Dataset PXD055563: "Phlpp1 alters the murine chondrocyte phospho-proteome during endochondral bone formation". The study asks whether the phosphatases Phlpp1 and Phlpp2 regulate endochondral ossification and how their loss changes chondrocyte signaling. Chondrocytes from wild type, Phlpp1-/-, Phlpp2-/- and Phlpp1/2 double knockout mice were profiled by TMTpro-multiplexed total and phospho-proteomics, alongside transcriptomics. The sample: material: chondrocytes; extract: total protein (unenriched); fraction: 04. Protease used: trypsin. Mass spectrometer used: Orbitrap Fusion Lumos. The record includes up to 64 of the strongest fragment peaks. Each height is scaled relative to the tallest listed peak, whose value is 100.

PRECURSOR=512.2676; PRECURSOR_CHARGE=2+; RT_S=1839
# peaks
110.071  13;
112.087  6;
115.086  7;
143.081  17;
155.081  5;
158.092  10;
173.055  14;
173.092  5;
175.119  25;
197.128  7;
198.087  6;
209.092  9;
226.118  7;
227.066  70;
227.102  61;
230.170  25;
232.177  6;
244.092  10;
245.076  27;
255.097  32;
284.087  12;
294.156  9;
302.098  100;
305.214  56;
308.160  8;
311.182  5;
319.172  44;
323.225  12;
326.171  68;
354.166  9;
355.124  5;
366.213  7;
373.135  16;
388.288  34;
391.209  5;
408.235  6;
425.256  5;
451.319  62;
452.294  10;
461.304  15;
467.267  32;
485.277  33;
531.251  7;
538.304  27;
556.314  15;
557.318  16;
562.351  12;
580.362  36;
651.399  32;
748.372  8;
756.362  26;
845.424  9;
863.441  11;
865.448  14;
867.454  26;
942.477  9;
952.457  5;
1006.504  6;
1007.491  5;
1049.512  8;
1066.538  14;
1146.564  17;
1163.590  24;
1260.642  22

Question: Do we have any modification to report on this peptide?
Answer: Yes: acetylation on the N-terminus and a TMTpro tag on K7.

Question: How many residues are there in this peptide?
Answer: 7 residues.

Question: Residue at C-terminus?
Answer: K, that is, lysine.

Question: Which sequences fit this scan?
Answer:
#1 [Acetyl]-SDGAAEK[TMTpro] 99%

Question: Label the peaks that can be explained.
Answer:
451.319  y1 +K[TMTpro]
580.362  y2 +E
651.399  y3 +A
245.076  b2 +[Acetyl]-SD
302.098  b3 +G
373.135  b4 +A
562.351  y2-H2O
227.066  b2-H2O
284.087  b3-H2O
355.124  b4-H2O
244.092  DGA internal
305.214  cleaved tag